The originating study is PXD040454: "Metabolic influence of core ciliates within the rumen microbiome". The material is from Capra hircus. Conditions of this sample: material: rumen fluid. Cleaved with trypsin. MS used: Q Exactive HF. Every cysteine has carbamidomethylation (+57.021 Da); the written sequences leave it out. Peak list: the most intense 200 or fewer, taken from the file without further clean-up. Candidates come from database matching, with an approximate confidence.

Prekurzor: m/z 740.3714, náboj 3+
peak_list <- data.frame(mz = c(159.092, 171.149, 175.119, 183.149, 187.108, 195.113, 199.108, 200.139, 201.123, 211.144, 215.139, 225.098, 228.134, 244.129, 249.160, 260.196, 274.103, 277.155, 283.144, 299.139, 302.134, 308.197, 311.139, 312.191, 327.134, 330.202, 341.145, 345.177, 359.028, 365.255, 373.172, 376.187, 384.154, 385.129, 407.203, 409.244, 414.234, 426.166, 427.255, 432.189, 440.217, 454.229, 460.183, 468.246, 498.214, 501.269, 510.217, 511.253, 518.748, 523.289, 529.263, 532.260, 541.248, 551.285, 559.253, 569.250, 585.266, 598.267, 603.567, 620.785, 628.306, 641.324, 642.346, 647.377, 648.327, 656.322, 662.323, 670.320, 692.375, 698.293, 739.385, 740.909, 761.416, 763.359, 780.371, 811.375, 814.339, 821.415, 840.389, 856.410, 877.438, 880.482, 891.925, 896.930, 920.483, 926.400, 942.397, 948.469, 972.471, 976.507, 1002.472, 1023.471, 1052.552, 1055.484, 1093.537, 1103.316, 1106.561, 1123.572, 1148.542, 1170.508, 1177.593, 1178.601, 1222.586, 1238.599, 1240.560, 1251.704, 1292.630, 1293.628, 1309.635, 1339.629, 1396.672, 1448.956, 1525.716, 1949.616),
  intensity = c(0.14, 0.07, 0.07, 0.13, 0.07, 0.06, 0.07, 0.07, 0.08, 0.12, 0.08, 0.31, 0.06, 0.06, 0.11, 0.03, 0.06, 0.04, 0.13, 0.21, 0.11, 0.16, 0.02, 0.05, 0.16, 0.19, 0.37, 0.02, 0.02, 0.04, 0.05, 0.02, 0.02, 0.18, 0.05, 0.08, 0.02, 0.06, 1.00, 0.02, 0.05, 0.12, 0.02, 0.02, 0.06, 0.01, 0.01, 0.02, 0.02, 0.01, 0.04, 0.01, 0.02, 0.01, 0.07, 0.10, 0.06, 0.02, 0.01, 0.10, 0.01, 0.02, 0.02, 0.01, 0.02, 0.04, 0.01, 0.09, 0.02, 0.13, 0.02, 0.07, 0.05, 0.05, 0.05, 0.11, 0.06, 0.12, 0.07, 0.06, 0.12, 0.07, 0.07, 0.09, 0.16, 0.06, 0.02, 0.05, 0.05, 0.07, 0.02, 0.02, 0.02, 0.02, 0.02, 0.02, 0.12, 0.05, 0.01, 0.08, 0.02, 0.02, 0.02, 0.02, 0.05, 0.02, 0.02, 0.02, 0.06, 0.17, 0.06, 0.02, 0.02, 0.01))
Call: SHCIAEIDKDAVPENLPPLT
Reliability: high
Theoretical neutral mass: 2218.0940 Da | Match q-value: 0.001 | Neutral mass: 2218.092 Da
Peak identities: y2-H2O (215.139), b2 (225.098), internal LPP (308.197), y3-H2O (312.191), y3 (330.202), internal PEN (341.145), b3 (385.129), y4-H2O (409.244), internal KDAV (414.234), y4 (427.255), internal VPEN (440.217), internal PENL (454.229), b4 (498.214), b9-H2O++ (518.748), internal PENLP (551.285), b5 (569.250), b10++ (585.266), b11++ (620.785), b12++ (670.320), b6 (698.293), y14++ (761.416), b7 (811.375), b15++ (840.389), y8 (880.482), b16++ (896.930), b8 (926.400), b11 (1240.560), b12 (1339.629)